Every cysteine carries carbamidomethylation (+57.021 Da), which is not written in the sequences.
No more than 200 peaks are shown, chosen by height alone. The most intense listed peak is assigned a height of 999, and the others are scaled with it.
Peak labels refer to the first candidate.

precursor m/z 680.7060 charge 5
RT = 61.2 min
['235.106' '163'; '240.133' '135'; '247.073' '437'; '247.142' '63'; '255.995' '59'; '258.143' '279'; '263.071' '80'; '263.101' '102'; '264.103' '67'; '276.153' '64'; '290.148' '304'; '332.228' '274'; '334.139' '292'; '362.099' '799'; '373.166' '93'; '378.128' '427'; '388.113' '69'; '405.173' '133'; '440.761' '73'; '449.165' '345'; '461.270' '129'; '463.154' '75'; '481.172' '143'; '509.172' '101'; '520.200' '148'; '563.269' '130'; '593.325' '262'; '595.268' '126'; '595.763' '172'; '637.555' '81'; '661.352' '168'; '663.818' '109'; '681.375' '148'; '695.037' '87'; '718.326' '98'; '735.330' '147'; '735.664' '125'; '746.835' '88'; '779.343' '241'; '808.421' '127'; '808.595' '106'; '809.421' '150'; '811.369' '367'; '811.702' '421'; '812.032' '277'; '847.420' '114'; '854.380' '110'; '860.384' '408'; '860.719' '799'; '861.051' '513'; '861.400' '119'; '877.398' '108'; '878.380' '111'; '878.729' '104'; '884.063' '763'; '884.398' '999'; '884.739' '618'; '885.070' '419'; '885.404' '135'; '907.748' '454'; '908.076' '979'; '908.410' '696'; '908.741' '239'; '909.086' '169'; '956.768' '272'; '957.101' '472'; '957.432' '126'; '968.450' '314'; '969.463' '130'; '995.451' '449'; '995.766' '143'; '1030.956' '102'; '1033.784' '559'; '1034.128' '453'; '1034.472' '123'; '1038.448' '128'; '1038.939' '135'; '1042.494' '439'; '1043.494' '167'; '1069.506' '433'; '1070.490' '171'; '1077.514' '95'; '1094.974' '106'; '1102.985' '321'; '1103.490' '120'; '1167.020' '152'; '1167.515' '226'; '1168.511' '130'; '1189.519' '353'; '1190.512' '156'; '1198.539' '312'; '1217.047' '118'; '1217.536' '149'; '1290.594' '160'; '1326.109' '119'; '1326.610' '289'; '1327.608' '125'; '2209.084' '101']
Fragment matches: 290.148 is FAA internal, 332.228 is y3, 334.139 is DFA internal, 362.099 is MDD internal, 378.128 is DDF internal, 449.165 is KCC internal, 461.270 is y4, 509.172 is MDDF internal, 520.200 is CCKA internal, 661.352 is y6, 663.818 is y11 2+, 735.330 is y18 3+, 735.664 is y18 3+ isotope, 808.421 is y7, 811.369 is b21 3+, 811.702 is b21 3+ isotope, 812.032 is b21 3+ 2nd isotope, 860.384 is y21 3+, 860.719 is y21 3+ isotope, 861.051 is y21 3+ 2nd isotope, 878.380 is b15-NH3 2+, 884.063 is y22 3+, 884.398 is y22 3+ isotope, 884.739 is y22 3+ 2nd isotope, 885.070 is y22 3+ 3rd isotope, 907.748 is y23 3+, 908.076 is y23 3+ isotope, 908.410 is y23 3+ 2nd isotope, 908.741 is y23 3+ 3rd isotope, 956.768 is y24 3+, 957.101 is y24 3+ isotope, 957.432 is y24 3+ 2nd isotope, 968.450 is y8, 1038.448 is y17 2+, 1069.506 is y9, 1167.020 is y19 2+, 1167.515 is y19 2+ isotope, 1198.539 is y10, 1326.610 is y11, 1327.608 is y11 isotope
Suggested sequence: AVMDDFAAFVEKCCKADDKETCFAEEGKK, 0.99
Modifications: only the fixed ones | Molecular formula: C144H223N37O50S4 | Theoretical neutral mass: 3398.4927 Da | Precursor mass error: +0.3 ppm | Cleavages seen: 15 of 28 | Source protein: Albumin (ALB, P02768) | Organism: Homo sapiens

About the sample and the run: The biological source of the sample is Homo sapiens. Conditions of this sample: material: urine; method: MStern blot, Q Exactive, 75 min gradient, DDA. Peptides were produced with trypsin as the protease. Spectra were acquired by HCD fragmentation.